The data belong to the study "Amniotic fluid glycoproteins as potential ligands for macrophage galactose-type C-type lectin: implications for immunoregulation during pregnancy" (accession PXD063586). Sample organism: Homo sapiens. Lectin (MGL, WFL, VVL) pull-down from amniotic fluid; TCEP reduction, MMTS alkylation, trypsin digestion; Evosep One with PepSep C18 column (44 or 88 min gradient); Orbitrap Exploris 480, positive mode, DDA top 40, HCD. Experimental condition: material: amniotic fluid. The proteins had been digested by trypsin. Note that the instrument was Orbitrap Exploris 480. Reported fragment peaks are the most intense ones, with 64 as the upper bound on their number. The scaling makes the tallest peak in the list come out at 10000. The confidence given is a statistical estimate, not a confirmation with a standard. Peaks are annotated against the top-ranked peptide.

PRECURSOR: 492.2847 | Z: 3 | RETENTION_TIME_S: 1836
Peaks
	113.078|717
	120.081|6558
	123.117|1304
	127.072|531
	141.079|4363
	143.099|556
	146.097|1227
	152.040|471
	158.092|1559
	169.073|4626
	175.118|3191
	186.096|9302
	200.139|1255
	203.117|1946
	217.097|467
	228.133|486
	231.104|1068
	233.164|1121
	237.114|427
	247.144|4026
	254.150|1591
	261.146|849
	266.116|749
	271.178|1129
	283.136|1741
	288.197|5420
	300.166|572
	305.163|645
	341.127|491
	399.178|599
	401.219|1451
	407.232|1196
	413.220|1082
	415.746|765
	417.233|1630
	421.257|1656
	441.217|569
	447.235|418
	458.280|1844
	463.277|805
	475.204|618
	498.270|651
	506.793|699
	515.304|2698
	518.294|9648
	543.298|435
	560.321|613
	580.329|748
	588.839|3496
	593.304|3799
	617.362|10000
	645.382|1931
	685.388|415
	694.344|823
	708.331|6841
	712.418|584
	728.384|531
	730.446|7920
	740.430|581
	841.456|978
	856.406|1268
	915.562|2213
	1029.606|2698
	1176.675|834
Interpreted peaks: 175.118 (y1+); 518.294 (y4+); 617.362 (y5+); 730.446 (y6+); 915.562 (y7+); 458.280 (y7++); 1029.606 (y8+); 515.304 (y8++); 1176.675 (y9+); 588.839 (y9++); 645.382 (y10++); 506.793 (y8-NH3++); 580.329 (y9-NH3++); 841.456 (b7-NH3+); 158.092 (a2+); 271.178 (a3+); 200.139 (internal-NL-CO); 228.133 (internal-NL); 300.166 (internal-NK(cam)); 447.235 (internal-FNK(cam)); 560.321 (internal-LFNK(cam)); 120.081 (immonium F)
Likeliest peptide: ANLFNK(cam)LVTELR
Estimated confidence: 90%
Modifications: carbamidomethylation on K6 | Mass error: +1.3 ppm | Matched intensity: 47% | Protein: Apolipoprotein B-100 (APOB, P04114) | Protein positions: 345-356 | Neutral mass: 1473.832 Da | Order taken from the database: A1-N2, T9-L11